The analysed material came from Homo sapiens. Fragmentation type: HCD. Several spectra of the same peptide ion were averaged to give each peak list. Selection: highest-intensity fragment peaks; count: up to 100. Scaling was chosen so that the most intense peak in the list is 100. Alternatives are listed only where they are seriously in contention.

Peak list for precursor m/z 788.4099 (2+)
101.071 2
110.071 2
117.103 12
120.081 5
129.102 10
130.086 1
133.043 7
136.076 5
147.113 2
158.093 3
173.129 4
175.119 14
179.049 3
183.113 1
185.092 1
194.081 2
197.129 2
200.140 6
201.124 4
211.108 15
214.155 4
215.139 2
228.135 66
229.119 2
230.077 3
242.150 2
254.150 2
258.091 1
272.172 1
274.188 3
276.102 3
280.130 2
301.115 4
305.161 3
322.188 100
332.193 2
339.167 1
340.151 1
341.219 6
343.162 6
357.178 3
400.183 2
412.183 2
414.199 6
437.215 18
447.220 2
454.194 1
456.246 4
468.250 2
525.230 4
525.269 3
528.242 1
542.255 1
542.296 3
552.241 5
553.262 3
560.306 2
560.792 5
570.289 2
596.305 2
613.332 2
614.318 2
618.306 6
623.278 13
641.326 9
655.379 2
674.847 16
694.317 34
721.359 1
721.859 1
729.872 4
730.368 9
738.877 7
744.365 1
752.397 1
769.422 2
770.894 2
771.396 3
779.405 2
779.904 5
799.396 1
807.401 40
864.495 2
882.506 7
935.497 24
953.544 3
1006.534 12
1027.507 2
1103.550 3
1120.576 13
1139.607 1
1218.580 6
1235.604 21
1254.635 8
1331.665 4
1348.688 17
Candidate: VQIDNAKLAADDFR
Conf.: 0.99
PTMs: none
Elemental formula: C68H110N20O23
Calculated monoisotopic mass: 1574.8053 Da
Share of listed intensity explained: 84%
Fragment assignments: 175.119: y(1) +R; 322.188: y(2) +F; 437.215: y(3) +D; 552.241: y(4) +D; 623.278: y(5) +A; 694.317: y(6) +A; 807.401: y(7) +L; 935.497: y(8) +K; 468.250: y(8)^2; 1006.534: y(9) +A; 1120.576: y(10) +N; 560.792: y(10)^2; 1235.604: y(11) +D; 618.306: y(11)^2; 1348.688: y(12) +I; 674.847: y(12)^2; 738.877: y(13)^2 +Q; 228.135: b(2) +VQ; 341.219: b(3) +I; 456.246: b(4) +D; 570.289: b(5) +N; 641.326: b(6) +A; 769.422: b(7) +K; 882.506: b(8) +L; 953.544: b(9) +A; 1139.607: b(11) +AD; 1254.635: b(12) +D; 158.093: y(1)-17; 305.161: y(2)-17; 1103.550: y(10)-17; 1218.580: y(11)-17; 1331.665: y(12)-17; 729.872: y(13)-18^2; 730.368: y(13)-17^2; 211.108: b(2)-17; 553.262: b(5)-17; 752.397: b(7)-17; 864.495: b(8)-18; 200.140: a(2); 542.296: a(5); 613.332: a(6); 779.405: precursor-18^2; 779.904: precursor-17^2; 201.124: internal-ID-28; 214.155: internal-QI-28; 229.119: internal-ID; 230.077: internal-DN; 242.150: internal-QI; 301.115: internal-DNA; 343.162: internal-IDN; 357.178: internal-QID; 414.199: internal-IDNA; 101.071: Imm-Q; 120.081: Imm-F